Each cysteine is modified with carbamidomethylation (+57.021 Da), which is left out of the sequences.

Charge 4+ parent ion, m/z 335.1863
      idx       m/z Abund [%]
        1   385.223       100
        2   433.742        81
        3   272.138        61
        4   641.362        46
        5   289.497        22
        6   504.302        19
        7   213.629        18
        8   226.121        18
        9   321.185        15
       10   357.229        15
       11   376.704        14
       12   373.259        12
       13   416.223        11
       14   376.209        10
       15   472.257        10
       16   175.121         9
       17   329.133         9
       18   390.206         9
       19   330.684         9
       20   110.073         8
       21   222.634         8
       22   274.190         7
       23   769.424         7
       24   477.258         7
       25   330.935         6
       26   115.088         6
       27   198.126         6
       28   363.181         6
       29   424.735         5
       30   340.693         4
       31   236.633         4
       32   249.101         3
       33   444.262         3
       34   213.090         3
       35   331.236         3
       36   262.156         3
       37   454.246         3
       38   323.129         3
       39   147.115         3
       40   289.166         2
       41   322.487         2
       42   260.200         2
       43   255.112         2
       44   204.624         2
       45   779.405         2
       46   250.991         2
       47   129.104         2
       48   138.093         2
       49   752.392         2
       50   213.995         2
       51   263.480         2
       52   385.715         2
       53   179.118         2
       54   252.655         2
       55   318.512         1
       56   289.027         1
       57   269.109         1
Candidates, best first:
1) RDLSPQHMVVR (prob. 99%)
Backbone bonds with an ion: 9 of 10
Taxon: Homo sapiens
Order not fixed by the main ion series: R1-D2
What each peak is: 175.121 -> y(1) | 274.190 -> y(2) | 373.259 -> y(3) | 504.302 -> y(4) | 252.655 -> y(4)^2+ | 641.362 -> y(5) | 321.185 -> y(5)^2+ | 769.424 -> y(6) | 433.742 -> y(7)^2+ | 289.497 -> y(7)^3+ | 477.258 -> y(8)^2+ | 318.512 -> y(8)^3+ | 272.138 -> b(2) | 385.223 -> b(3) | 472.257 -> b(4) | 236.633 -> b(4)^2+ | 752.392 -> y(6)-17 | 376.704 -> y(6)-17^2+ | 255.112 -> b(2)-17 | 454.246 -> b(4)-18 | 357.229 -> a(3) | 444.262 -> a(4) | 330.684 -> parent-18^4+ | 198.126 -> int PQ-28 | 226.121 -> int PQ | 269.109 -> int HM | 363.181 -> int PQH | 110.073 -> imm(H) | 330.935 -> parent-18^4+ isotope

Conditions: The biological material was derived from Homo sapiens. How were the ions fragmented? By HCD.